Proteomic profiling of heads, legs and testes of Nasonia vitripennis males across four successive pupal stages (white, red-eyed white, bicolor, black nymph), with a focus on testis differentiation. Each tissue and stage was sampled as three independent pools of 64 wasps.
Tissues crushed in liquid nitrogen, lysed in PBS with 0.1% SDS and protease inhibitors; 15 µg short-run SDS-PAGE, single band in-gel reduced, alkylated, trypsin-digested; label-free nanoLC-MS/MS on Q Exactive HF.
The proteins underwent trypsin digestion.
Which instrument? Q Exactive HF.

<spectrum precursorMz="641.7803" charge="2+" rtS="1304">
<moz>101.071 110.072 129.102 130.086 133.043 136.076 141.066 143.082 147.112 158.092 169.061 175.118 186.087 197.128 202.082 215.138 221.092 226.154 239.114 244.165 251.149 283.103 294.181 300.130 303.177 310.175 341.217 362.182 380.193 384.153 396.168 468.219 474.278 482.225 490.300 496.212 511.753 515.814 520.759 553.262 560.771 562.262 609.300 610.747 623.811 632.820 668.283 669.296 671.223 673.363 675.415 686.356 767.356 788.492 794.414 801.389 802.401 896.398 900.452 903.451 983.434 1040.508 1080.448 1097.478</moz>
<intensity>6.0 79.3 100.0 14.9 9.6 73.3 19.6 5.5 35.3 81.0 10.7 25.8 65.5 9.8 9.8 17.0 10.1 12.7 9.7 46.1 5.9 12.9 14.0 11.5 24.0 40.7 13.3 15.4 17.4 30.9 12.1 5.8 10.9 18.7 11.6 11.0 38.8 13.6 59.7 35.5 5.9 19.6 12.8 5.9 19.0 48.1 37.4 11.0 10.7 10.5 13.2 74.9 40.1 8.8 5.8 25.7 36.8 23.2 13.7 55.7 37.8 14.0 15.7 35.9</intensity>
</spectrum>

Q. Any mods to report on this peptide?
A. The answer is no.

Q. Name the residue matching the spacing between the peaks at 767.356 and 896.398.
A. The separation is 129.042, consistent with glutamate (E) at residue mass 129.043.

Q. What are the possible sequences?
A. NANSEVDAGDYK [99%]

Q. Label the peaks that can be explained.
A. {"129.102": "y1-H2O", "158.092": "a2", "136.076": "imm Y", "186.087": "b2", "310.175": "y2", "767.356": "y7", "983.434": "y9", "668.283": "y6", "1097.478": "y10", "553.262": "y5", "147.112": "y1", "896.398": "y8", "482.225": "y4", "1080.448": "y10-NH3", "130.086": "y1-NH3", "283.103": "b3-NH3", "300.130": "b3", "169.061": "b2-NH3"}
Further peaks fit a co-eluting peptide: ELHTEQLEQR, charge 2, m/z 641.82; its peaks: y1 175.118, y2 303.177, b3 380.193, y5 673.363, y6 802.401, y7 903.451, y8 1040.508